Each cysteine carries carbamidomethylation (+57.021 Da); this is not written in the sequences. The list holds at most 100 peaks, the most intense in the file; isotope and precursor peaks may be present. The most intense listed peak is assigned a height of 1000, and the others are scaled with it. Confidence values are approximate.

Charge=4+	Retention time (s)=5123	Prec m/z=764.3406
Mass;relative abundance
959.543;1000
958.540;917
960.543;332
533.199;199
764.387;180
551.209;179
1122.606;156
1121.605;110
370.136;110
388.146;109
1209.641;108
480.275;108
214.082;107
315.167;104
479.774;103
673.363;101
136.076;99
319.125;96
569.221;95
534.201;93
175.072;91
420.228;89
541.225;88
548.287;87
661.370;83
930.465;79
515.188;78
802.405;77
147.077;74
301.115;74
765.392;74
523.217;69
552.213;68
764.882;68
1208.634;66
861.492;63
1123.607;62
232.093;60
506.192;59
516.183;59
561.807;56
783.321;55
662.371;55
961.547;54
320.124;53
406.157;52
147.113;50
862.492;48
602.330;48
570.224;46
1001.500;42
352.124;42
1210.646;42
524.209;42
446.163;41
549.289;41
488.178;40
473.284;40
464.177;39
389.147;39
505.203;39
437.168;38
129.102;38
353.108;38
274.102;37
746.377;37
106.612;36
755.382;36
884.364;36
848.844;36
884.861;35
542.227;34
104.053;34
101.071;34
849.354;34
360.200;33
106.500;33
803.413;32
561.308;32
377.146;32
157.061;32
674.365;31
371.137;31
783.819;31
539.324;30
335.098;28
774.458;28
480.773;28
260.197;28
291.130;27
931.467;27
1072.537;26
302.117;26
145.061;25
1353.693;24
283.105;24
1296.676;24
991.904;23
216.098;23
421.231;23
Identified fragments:
360.20: y3 +NAR
473.28: y4 +L
602.33: y5 +E
673.36: y6 +A
802.41: y7 +E
930.47: y8 +Q
1001.50: y9 +A
1072.54: y10 +A
129.10: b2^2 +KK
783.32: b14^2
848.84: b15^2 +M
884.36: b16^2 +A
991.90: b18^2 +SQ
101.07: imm(Q)
104.05: imm(M)
674.37: y6 iso1
783.82: b14^2 iso1
803.41: y7 iso1
884.86: b16^2 iso1
931.47: y8 iso1
Best match: KKQDDADQDMMMAGMASQAAQEAELNAR, 90%
Modifications: none
Explained intensity: 11%
From protein: Laminin subunit gamma-1 (Lamc1, F8VQJ3)
Protein positions: 1475-1502
Species: Mus musculus
Order not fixed by the main ion series: Q3-G14, S17-Q18, N26-R28
Another precursor seems to contribute: SSGSSYPSLLQCLK, charge 2, m/z 763.88; its peaks: y1 147.11, b2 175.07, b3 232.09, y2 260.20, b4 319.13, b5 406.16, y3 420.23, y4 548.29, b6 569.22, y5 661.37, y6 774.46, y7 861.49, y8 958.54, y9 1121.61, y10 1208.63

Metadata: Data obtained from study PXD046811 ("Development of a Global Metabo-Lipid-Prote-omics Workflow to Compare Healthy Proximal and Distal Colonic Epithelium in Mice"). The origin of the sample is Mus musculus. Recorded for this sample: genotype: wild type; health: healthy. Proteolytic enzyme: trypsin. Instrument: Q Exactive HF-X; fragmentation: HCD.